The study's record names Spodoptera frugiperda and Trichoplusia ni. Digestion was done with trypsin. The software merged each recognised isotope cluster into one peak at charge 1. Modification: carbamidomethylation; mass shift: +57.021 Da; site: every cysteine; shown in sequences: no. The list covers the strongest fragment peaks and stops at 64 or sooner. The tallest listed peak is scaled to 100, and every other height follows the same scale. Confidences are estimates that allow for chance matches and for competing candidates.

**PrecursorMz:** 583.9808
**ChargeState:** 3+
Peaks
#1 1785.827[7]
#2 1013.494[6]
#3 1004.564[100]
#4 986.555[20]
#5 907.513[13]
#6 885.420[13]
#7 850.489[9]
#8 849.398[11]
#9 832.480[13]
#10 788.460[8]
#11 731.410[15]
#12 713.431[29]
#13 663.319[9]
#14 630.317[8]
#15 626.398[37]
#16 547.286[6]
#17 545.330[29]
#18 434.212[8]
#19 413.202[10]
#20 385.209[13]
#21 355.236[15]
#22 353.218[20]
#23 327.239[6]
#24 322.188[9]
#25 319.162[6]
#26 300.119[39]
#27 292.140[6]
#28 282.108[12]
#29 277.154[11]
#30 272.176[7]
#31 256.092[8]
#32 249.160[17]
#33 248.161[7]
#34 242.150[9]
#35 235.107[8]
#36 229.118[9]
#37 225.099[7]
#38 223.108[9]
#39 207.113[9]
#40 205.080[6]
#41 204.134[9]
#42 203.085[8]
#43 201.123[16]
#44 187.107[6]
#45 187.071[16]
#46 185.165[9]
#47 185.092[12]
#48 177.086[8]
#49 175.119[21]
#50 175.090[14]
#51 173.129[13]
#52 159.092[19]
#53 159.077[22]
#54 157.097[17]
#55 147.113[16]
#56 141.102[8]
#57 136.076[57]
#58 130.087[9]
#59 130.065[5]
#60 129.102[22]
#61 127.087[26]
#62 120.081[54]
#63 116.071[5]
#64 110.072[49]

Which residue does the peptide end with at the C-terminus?
Arginine (R).

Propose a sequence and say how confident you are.
PSDIFSVPGHSPLQLR
Certainty: 99%

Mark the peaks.
y(1) 175.119, y(5) 626.398, y(6) 713.431, y(7) 850.489, y(8) 907.513, y(9) 1004.564, b(2) 185.092, b(3) 300.119, b(4) 413.202, y(7)-H2O 832.480, y(9)-H2O 986.555, b(3)-H2O 282.108, a(2) 157.097, a(4) 385.209, int. SV 187.107, int. DI-CO 201.123, int. FS-CO 207.113, int. HS 225.099, int. DI 229.118, int. FS 235.107, int. LQ 242.150, int. PGH 292.140, int. LQL 355.236, immonium H 110.072, immonium F 120.081

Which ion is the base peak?
For m/z 1004.564, the assignment is y(9): the last 9 residues (PGHSPLQLR), charge 1+.

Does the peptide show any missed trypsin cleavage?
None present.

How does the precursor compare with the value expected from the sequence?
Theory gives m/z 583.9809; the error is then -0.2 ppm.

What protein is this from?
HEAT repeat-containing protein 1 (LOC118273315, A0A9R0DAE5, Spodoptera frugiperda), residues 1439 to 1454.